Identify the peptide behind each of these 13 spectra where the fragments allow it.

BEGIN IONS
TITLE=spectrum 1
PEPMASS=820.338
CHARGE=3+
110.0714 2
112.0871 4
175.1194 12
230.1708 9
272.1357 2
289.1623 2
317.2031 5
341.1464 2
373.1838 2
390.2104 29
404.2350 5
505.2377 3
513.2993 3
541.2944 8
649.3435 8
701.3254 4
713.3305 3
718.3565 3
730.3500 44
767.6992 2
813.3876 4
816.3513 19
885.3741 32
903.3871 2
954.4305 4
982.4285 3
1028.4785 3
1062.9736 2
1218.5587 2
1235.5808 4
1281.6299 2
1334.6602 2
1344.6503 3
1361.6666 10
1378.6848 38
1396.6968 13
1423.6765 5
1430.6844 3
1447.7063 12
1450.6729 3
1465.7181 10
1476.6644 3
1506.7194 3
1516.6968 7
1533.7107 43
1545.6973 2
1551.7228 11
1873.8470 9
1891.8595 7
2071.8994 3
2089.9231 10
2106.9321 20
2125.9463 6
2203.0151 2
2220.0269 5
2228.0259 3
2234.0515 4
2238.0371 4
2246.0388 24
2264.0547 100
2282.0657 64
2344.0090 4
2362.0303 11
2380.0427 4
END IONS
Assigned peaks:
110.0714,immonium H
112.0871,immonium R-NH3
175.1194,y1
230.1708,whole tag
272.1357,y2-NH3
289.1623,y2
317.2031,b1
341.1464,internal-PQD
373.1838,y3-NH3
390.2104,y3
404.2350,b2
505.2377,y4
513.2993,a3
541.2944,b3
701.3254,b4
730.3500,y6
813.3876,y7-H3PO4
816.3513,b5
885.3741,b6-H3PO4
982.4285,b7-H3PO4
1028.4785,y9-H3PO4
1235.5808,b9-H3PO4
1281.6299,y11-H3PO4
1378.6848,y12-H3PO4
1450.6729,b11-H3PO4
1476.6644,y12
1545.6973,y13-H3PO4
Call: [+229.1629]-SSHC[+57.0215]DS[+79.9663]PPRSQT[+79.9663]PQDTNR (confidence 98%)
Elemental formula: C88[13C]4H150N31[15N]O41P2S; Matched intensity: 37%; Taxon: Homo sapiens; Precursor neutral mass: 2457.992 Da

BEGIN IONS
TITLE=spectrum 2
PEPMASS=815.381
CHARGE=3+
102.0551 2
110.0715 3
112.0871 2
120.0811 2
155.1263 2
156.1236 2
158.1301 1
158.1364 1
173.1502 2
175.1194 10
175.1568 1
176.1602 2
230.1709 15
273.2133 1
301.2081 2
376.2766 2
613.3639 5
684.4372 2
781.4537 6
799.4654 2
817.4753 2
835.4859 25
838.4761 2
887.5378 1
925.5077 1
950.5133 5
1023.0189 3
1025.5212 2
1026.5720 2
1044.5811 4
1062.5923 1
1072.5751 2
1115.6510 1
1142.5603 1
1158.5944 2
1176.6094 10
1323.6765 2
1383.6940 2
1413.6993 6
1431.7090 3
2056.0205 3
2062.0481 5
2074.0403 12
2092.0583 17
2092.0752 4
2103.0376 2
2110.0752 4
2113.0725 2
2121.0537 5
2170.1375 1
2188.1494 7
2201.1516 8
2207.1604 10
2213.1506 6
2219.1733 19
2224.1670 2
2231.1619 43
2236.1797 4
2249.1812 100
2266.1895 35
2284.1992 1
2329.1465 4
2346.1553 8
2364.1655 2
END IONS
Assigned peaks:
102.0551,immonium E
112.0871,immonium R-NH3
120.0811,immonium F
175.1194,y1
230.1709,whole tag
273.2133,a1
301.2081,b1
613.3639,b4-H3PO4
799.4654,b6-H3PO4
817.4753,y5-H2O
835.4859,y5
950.5133,y6
1158.5944,y8-H2O
1176.6094,y8
1323.6765,y9
Call: [+229.1629]-AS[+79.9663]SRVSGS[+79.9663]FPEDSSK[+229.1629]ER (confidence 50%); or [+229.1629]-ASS[+79.9663]RVSGS[+79.9663]FPEDSSK[+229.1629]ER (confidence 35%); or [+229.1629]-ASSRVS[+79.9663]GS[+79.9663]FPEDSSK[+229.1629]ER (confidence 10%)
The doubt is over which residue is modified.
Taxon: Homo sapiens; Precursor neutral mass: 2443.121 Da

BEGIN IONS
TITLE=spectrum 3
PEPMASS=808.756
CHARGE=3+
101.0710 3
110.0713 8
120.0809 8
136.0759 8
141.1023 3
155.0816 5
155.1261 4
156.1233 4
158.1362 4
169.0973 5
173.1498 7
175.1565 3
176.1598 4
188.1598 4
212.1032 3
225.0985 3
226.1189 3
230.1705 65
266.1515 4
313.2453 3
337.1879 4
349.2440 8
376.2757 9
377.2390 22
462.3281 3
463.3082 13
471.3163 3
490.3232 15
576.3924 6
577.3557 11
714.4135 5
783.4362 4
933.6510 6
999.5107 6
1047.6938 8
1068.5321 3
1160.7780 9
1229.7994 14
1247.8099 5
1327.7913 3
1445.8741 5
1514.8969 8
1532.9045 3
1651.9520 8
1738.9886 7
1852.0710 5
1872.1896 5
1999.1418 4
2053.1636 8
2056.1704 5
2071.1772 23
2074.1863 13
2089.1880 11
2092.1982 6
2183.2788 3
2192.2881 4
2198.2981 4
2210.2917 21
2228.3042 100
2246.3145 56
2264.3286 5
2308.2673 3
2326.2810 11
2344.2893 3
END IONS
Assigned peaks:
110.0713,immonium H
120.0809,immonium F
230.1705,whole tag
349.2440,a1
376.2757,y1
377.2390,b1
462.3281,a2
463.3082,y2
490.3232,b2
576.3924,y3
577.3557,b3
714.4135,b4
783.4362,b5-H3PO4
933.6510,y4
999.5107,b7-H3PO4
1047.6938,y5
1160.7780,y6
1229.7994,y7-H3PO4
1445.8741,y9-H3PO4
Call: [+229.1629]-FLSHS[+79.9663]TDS[+79.9663]LNK[+229.1629]ISK[+229.1629] (confidence 95%)
Elemental formula: C93[13C]12H175N22[15N]3O35P2; Matched intensity: 36%; Taxon: Homo sapiens; Precursor neutral mass: 2423.246 Da

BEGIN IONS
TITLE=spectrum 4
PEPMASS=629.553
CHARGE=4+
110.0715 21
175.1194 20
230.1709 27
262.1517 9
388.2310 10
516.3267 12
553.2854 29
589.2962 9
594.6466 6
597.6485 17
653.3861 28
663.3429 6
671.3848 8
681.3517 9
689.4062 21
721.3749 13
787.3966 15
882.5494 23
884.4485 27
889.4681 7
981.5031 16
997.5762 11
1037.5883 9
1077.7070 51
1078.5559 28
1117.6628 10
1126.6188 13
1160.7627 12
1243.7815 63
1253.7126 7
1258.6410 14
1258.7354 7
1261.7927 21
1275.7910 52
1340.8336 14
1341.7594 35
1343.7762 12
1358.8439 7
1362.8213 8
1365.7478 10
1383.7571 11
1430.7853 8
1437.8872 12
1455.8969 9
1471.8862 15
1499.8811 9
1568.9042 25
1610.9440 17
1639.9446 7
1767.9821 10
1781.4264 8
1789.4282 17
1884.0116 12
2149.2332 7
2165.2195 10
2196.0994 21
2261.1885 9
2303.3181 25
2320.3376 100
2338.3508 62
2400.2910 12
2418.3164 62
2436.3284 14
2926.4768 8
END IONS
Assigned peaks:
110.0715,immonium H
175.1194,y1
230.1709,whole tag
553.2854,y5
681.3517,b5-H3PO4
721.3749,y7
889.4681,y9
981.5031,b15-H3PO4++
1343.7762,y11
Call: [+229.1629]-HASSS[+79.9663]PES[+79.9663]PK[+229.1629]PAPAPGSHR (confidence 50%); or [+229.1629]-HAS[+79.9663]SSPES[+79.9663]PK[+229.1629]PAPAPGSHR (confidence 15%); or [+229.1629]-HASS[+79.9663]SPES[+79.9663]PK[+229.1629]PAPAPGSHR (confidence 15%); or anything else (confidence 20%)
The doubt is over which residue is modified.
Taxon: Homo sapiens; Precursor neutral mass: 2514.183 Da

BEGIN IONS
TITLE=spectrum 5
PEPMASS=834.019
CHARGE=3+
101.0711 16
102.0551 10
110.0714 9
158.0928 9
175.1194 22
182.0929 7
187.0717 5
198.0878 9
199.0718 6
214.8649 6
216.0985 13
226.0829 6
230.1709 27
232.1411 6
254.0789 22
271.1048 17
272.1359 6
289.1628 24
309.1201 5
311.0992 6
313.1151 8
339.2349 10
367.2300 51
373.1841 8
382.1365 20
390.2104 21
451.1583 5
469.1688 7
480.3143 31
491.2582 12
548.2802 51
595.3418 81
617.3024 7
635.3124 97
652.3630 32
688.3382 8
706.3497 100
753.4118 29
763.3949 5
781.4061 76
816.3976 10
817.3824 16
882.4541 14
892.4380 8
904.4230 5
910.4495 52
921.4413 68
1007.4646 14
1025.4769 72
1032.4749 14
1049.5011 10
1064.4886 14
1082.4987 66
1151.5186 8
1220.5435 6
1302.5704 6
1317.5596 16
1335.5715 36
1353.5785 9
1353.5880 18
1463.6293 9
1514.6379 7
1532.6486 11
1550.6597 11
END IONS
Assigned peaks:
101.0711,immonium Q
102.0551,immonium E
110.0714,immonium H
158.0928,y1-NH3
175.1194,y1
187.0717,internal-GE
198.0878,internal-QS-H2O
216.0985,internal-QS
230.1709,whole tag
232.1411,y2
272.1359,y3-NH3
289.1628,y3
339.2349,a1
367.2300,b1
373.1841,y4-NH3
390.2104,y4
480.3143,b2
491.2582,y5
548.2802,y6
595.3418,b3
617.3024,y7-H2O
635.3124,y7
652.3630,b4
688.3382,y8-H2O
706.3497,y8
753.4118,a5
763.3949,b5-H2O
781.4061,b5
816.3976,y9-H2O
817.3824,y9-NH3
882.4541,a6
892.4380,b6-H2O
904.4230,y10-NH3
910.4495,b6
921.4413,y10
1007.4646,b7-H2O
1025.4769,b7
1032.4749,y11-NH3
1049.5011,y11
1064.4886,b8-H2O
1082.4987,b8
1151.5186,b9-H2O
1353.5785,b11-H3PO4
Call: [+229.1629]-HLDGEEDGSS[+79.9663]DQSQASGTTGGR (confidence 60%); or [+229.1629]-HLDGEEDGS[+79.9663]SDQSQASGTTGGR (confidence 35%)
The doubt is over which residue is modified.
Taxon: Homo sapiens; Precursor neutral mass: 2499.035 Da

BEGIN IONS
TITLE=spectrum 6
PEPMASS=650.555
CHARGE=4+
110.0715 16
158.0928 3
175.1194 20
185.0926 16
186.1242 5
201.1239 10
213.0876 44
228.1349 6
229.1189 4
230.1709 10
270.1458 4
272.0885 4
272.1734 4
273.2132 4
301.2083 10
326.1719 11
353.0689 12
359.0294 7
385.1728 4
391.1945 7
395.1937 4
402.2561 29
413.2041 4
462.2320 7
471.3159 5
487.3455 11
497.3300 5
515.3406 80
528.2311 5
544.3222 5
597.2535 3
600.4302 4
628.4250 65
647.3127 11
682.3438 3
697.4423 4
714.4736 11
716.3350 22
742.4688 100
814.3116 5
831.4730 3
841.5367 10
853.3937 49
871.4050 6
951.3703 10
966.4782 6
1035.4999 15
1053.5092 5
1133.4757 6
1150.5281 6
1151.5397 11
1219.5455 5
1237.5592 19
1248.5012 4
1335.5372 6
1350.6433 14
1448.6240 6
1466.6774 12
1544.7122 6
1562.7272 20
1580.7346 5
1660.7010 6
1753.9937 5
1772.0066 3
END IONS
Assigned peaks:
110.0715,immonium H
158.0928,y1-NH3
175.1194,y1
185.0926,internal-PD-CO
201.1239,internal-SI
213.0876,internal-PD
228.1349,internal-LN
229.1189,internal-DL
230.1709,whole tag
273.2132,a1
301.2083,b1
326.1719,internal-PDL
391.1945,y3
402.2561,b2
462.2320,y4
487.3455,a3
497.3300,b3-H2O
515.3406,b3
600.4302,a4
628.4250,b4
647.3127,y6
714.4736,a5
716.3350,y7-H3PO4
742.4688,b5
814.3116,y7
841.5367,b6
853.3937,y8-H3PO4
951.3703,y8
966.4782,y9-H3PO4
1053.5092,y10-H3PO4
1133.4757,y10-H2O
1248.5012,y11-H2O
1335.5372,y12-H3PO4
1448.6240,y13-H3PO4
1660.7010,y15-H3PO4
Call: [+229.1629]-ATLLNVPDLS[+79.9663]DSIHS[+79.9663]ANASER (confidence 55%); or [+229.1629]-ATLLNVPDLSDS[+79.9663]IHS[+79.9663]ANASER (confidence 45%)
The doubt is over which residue is modified.
Taxon: Homo sapiens; Precursor neutral mass: 2598.191 Da

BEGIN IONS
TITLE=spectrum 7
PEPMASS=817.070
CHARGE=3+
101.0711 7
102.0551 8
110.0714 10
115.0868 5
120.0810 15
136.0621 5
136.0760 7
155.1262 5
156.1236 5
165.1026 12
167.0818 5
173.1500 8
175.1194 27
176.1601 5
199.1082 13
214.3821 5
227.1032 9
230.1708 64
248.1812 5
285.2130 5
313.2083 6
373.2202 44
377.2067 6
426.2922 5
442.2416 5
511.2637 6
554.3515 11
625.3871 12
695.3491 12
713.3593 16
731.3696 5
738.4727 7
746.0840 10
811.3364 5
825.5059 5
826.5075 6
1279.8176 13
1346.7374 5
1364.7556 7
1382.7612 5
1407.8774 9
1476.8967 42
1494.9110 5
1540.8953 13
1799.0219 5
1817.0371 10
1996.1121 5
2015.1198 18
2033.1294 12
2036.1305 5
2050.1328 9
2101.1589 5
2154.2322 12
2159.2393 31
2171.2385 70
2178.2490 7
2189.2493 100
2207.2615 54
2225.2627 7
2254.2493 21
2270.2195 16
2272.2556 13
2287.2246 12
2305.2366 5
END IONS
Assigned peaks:
101.0711,immonium Q
175.1194,y1
230.1708,whole tag
373.2202,y3
377.2067,b1
426.2922,b2-CH4SO
442.2416,y4-H3PO4
554.3515,b3-CH4SO
625.3871,b4-CH4SO
713.3593,y7-H3PO4
738.4727,b5-CH4SO
811.3364,y7
1382.7612,y11-H3PO4
1540.8953,b10-H3PO4
Call: [+229.1629]-M[+15.9949]LQAIS[+79.9663]PK[+229.1629]QSPSSS[+79.9663]PTR (confidence 80%); or anything else (confidence 20%)
Precursor neutral mass: 2448.188 Da

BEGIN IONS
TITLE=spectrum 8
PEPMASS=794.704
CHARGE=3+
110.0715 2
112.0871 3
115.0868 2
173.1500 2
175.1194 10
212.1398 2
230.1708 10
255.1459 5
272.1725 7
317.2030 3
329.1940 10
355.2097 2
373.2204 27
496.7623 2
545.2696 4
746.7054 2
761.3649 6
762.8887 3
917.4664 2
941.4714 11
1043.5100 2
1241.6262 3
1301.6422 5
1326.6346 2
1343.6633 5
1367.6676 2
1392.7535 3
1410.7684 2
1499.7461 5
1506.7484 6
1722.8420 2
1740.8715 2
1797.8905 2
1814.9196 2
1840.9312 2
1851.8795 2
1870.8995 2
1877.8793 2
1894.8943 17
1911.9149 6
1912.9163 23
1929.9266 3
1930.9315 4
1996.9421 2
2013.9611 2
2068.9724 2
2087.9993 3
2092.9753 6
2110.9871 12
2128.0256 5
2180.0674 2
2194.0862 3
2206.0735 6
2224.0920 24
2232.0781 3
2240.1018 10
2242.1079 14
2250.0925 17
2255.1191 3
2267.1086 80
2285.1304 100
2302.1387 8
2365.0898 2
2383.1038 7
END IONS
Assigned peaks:
112.0871,immonium R-NH3
175.1194,y1
230.1708,whole tag
255.1459,y2-NH3
272.1725,y2
317.2030,b1
355.2097,y3-H2O
373.2204,y3
545.2696,y5
761.3649,b6
917.4664,b7
941.4714,y9
1043.5100,b9-H3PO4
1241.6262,y12
1343.6633,b12-H3PO4
1367.6676,y14-H3PO4
1911.9149,b18-H3PO4
Call: [+229.1629]-SGQGSDRGS[+79.9663]GSRPGIEGDTPR (confidence 90%); or [+229.1629]-SGQGSDRGSGS[+79.9663]RPGIEGDTPR (confidence 10%)
The doubt is over which residue is modified.
Elemental formula: C88[13C]4H154N32[15N]O39P; Matched intensity: 20%; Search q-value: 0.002; Taxon: Homo sapiens; Precursor neutral mass: 2381.090 Da

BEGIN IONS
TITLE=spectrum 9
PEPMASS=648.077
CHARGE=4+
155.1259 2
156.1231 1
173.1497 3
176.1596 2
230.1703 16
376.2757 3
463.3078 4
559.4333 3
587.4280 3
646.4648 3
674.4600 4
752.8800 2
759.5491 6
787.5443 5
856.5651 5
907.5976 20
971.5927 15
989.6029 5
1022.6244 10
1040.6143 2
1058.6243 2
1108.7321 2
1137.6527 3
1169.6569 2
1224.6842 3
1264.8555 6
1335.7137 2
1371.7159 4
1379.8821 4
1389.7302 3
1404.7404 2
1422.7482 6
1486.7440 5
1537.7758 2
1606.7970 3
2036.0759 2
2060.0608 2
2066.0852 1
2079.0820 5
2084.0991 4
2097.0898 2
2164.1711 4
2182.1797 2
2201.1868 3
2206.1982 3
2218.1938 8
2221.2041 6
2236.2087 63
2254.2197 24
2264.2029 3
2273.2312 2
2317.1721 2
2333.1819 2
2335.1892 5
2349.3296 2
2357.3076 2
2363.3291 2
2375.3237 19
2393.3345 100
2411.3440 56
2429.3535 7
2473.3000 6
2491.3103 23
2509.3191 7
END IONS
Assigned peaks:
230.1703,whole tag
376.2757,y1
463.3078,y2
559.4333,a1
587.4280,b1
646.4648,a2
674.4600,b2
759.5491,a3
787.5443,b3
856.5651,b4-H3PO4
907.5976,y4
971.5927,b5-H3PO4
1022.6244,y5
1137.6527,y6
1224.6842,y7
1335.7137,y8-H2O
1422.7482,y9-H3PO4
1537.7758,y10-H3PO4
Call: [+229.1629]-K[+229.1629]SLS[+79.9663]DS[+79.9663]ESDDSK[+229.1629]SK[+229.1629] (confidence 45%); or [+229.1629]-K[+229.1629]SLS[+79.9663]DSES[+79.9663]DDSK[+229.1629]SK[+229.1629] (confidence 45%); or [+229.1629]-K[+229.1629]SLSDS[+79.9663]ES[+79.9663]DDSK[+229.1629]SK[+229.1629] (confidence 10%)
The doubt is over which residue is modified.
Taxon: Homo sapiens; Precursor neutral mass: 2588.279 Da

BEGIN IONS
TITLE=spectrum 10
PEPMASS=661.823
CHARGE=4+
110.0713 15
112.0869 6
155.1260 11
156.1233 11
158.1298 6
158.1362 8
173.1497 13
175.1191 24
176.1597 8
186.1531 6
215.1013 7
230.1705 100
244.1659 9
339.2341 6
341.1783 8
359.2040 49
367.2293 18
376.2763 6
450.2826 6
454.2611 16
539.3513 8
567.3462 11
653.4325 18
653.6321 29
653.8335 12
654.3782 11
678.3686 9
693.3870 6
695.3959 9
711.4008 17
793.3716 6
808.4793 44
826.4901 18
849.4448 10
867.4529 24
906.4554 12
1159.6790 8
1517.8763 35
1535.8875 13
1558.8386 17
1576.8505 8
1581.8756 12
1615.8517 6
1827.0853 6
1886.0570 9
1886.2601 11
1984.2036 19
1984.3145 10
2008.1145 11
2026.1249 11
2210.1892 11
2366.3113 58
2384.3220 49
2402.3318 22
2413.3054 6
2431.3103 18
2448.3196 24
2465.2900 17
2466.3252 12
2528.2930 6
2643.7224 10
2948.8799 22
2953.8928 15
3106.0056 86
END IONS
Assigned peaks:
110.0713,immonium H
112.0869,immonium R-NH3
175.1191,y1
230.1705,whole tag
339.2341,a1
359.2040,y3
367.2293,b1
454.2611,b2
539.3513,a3
567.3462,b3
654.3782,b4
693.3870,b5-H2O
695.3959,y6-H3PO4
711.4008,b5
793.3716,y6
808.4793,y7-H3PO4
867.4529,b7-H3PO4
906.4554,y7
1581.8756,y12-H3PO4
1615.8517,y12-CH4SO
Call: [+229.1629]-HSLSGSS[+79.9663]PGM[+15.9949]K[+229.1629]DIPRT[+79.9663]PSR (confidence 80%); or [+229.1629]-HSLSGS[+79.9663]SPGM[+15.9949]K[+229.1629]DIPRT[+79.9663]PSR (confidence 15%)
The doubt is over which residue is modified.
Taxon: Homo sapiens; Precursor neutral mass: 2643.263 Da

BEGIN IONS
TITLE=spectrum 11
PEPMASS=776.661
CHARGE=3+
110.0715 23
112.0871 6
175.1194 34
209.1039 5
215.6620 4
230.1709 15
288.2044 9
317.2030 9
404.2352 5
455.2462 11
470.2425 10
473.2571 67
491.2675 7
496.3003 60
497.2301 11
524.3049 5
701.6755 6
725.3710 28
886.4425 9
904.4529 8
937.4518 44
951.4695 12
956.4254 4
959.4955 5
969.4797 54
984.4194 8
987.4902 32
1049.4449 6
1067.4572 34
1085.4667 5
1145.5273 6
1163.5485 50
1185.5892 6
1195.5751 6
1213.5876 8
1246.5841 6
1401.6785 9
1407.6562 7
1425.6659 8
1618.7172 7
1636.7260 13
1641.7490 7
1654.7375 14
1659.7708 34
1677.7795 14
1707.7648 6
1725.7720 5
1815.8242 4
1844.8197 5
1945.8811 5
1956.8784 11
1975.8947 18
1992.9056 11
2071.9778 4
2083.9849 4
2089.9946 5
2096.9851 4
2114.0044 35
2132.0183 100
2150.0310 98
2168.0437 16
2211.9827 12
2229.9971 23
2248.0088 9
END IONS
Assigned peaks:
110.0715,immonium H
112.0871,immonium R-NH3
175.1194,y1
230.1709,whole tag
288.2044,y2
317.2030,b1
404.2352,b2
473.2571,b3-H3PO4
496.3003,y4
725.3710,y6
886.4425,b6-H3PO4
937.4518,y8
956.4254,a6
984.4194,b6
1067.4572,b7-H3PO4
1145.5273,y10-H2O
1163.5485,y10
1246.5841,y11-H3PO4
1659.7708,y14-H3PO4
Call: [+229.1629]-SSS[+79.9663]PC[+57.0215]RT[+79.9663]PEPDNDAHLR (confidence 98%)
Elemental formula: C85[13C]4H145N28[15N]O38P2S; Matched intensity: 41%; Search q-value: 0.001; Taxon: Homo sapiens; Precursor neutral mass: 2326.961 Da

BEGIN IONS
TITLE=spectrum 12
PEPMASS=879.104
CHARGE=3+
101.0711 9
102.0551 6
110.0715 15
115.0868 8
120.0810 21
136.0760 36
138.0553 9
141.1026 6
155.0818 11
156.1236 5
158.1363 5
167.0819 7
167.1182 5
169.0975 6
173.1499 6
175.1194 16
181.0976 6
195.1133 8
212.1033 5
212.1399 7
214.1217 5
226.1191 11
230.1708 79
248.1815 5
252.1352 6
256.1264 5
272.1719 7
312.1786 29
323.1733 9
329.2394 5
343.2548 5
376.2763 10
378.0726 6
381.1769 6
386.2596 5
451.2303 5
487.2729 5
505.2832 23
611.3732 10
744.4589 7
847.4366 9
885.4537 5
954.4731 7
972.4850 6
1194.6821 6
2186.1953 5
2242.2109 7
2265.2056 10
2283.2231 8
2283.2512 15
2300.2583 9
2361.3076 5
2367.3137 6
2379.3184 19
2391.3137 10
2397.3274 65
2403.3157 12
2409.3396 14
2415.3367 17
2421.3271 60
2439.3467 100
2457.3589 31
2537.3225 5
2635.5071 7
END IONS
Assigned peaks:
136.0760,immonium Y
175.1194,y1
230.1708,whole tag
272.1719,y2
343.2548,b1
744.4589,b5
1194.6821,b11-H2O
Call: [+229.1629]-LSSARPGGLGSSS[+79.9663]LYGLGAS[+79.9663]RPR (confidence 10%); or [+229.1629]-LSSARPGGLGS[+79.9663]SSLYGLGAS[+79.9663]RPR (confidence 10%); or [+229.1629]-LSSARPGGLGSS[+79.9663]SLYGLGAS[+79.9663]RPR (confidence 10%); or [+229.1629]-LSSARPGGLGSSSLY[+79.9663]GLGAS[+79.9663]RPR (confidence 5%); or anything else (confidence 65%)
The doubt is over which residue is modified.
Precursor neutral mass: 2634.290 Da

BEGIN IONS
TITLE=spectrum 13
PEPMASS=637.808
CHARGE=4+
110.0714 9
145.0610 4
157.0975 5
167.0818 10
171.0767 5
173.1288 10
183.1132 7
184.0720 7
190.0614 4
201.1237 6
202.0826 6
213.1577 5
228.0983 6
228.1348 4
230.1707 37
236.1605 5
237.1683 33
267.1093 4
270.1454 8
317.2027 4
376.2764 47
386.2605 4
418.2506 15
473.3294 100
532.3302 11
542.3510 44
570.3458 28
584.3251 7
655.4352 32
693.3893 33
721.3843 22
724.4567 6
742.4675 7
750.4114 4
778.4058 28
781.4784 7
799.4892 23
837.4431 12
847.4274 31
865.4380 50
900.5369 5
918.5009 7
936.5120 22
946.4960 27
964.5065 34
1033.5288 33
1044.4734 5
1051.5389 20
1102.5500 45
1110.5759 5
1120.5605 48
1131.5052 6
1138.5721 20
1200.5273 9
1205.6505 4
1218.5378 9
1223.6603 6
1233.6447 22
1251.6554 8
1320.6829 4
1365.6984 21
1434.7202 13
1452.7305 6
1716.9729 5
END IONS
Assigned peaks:
110.0714,immonium H
145.0610,internal-GS
173.1288,internal-SL-CO
183.1132,internal-SL-H2O
184.0720,internal-NS-H2O
201.1237,internal-SL
202.0826,internal-NS
228.1348,internal-LN
230.1707,whole tag
237.1683,y2++
317.2027,b1
376.2764,y1
418.2506,b2
473.3294,y2
542.3510,y3-H3PO4
584.3251,b4-H2O
655.4352,y4-H3PO4
721.3843,b5-H2O
742.4675,y5-H3PO4
778.4058,b6-H2O
799.4892,y6-H3PO4
865.4380,b7-H3PO4
900.5369,y7-H3PO4
964.5065,b8-H3PO4
1044.4734,b8-H2O
1051.5389,b9-H3PO4
1131.5052,b9-H2O
1138.5721,b10-H3PO4
1218.5378,b10-H2O
1251.6554,b11-H3PO4
1365.6984,b12-H3PO4
1452.7305,b13-H3PO4
Call: [+229.1629]-STPSHGS[+79.9663]VSSLNSTGSLS[+79.9663]PK[+229.1629] (confidence 55%); or [+229.1629]-STPS[+79.9663]HGSVSSLNSTGSLS[+79.9663]PK[+229.1629] (confidence 35%)
The doubt is over which residue is modified.
Taxon: Homo sapiens; Precursor neutral mass: 2547.203 Da

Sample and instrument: The sample was taken from Homo sapiens. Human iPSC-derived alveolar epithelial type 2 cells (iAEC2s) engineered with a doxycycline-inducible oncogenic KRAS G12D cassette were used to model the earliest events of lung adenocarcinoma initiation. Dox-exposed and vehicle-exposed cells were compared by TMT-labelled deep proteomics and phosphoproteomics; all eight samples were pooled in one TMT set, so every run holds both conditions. Cleavage enzyme: trypsin. Note that the instrument was Q Exactive HF-X. Fragments with a clear isotope pattern were recalculated as singly charged ions.